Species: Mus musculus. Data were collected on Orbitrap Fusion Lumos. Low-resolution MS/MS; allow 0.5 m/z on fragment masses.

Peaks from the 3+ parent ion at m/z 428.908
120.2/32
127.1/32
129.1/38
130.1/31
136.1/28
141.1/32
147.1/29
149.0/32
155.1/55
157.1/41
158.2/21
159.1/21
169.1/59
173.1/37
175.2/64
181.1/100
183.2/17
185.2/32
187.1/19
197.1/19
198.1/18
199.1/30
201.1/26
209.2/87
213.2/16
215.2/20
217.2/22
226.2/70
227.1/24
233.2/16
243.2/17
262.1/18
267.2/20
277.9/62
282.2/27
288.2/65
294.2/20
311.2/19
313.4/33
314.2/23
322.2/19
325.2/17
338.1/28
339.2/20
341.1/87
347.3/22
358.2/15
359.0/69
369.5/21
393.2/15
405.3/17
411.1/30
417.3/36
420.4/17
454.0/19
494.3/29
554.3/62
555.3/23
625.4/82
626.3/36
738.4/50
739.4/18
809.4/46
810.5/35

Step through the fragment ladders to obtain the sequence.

The precursor ion at m/z 428.908 carries charge 3+, so its neutral mass is 1283.702 Da.

Reading the y ions from the C-terminus, with water plus a proton (19.018) as the start:
y1 175.2: +156.2 = R
y2 288.2: +113.0 = L/I
y3 417.3: +129.1 = E
y4 554.3: +137.0 = H
y5 625.4: +71.1 = A
y6 738.4: +113.0 = L/I
y7 809.4: +71.0 = A
Whole peptide (MH+) minus the last y ion: 475.3 = an open gap

b series, read from the N-terminus, beginning at a proton (1.007):
b2 209.2: +208.2 = a gap (could be A + H, in either order)
b3 322.2: +113.0 = L/I

Given the precursor mass, the b ion at 322.2 and the y ion at 809.4 break bonds that are 154.1 apart: a gap (could be G + P, in either order)

The steps fix [208.2]L[154.1]ALAHELR, where a mass stands for residues that they leave open. L is written for L/I.

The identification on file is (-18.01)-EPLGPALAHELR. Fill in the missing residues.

- (-18.01)-EP: calculated 208.085, observed 208.2
- GP: calculated 154.074, observed 154.1
Its calculated mass is 1283.699 Da, and the precursor gives 1283.702.

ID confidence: secure
Assignments:
mz,ion
157.1,y1-H2O
175.2,y1
181.1,a2
209.2,b2
288.2,y2
294.2,a3
313.4,y5++
322.2,b3
405.3,y7++
417.3,y3
454.0,y8++
554.3,y4
555.3,y4 M+1
625.4,y5
626.3,y5 M+1
738.4,y6
739.4,y6 M+1
809.4,y7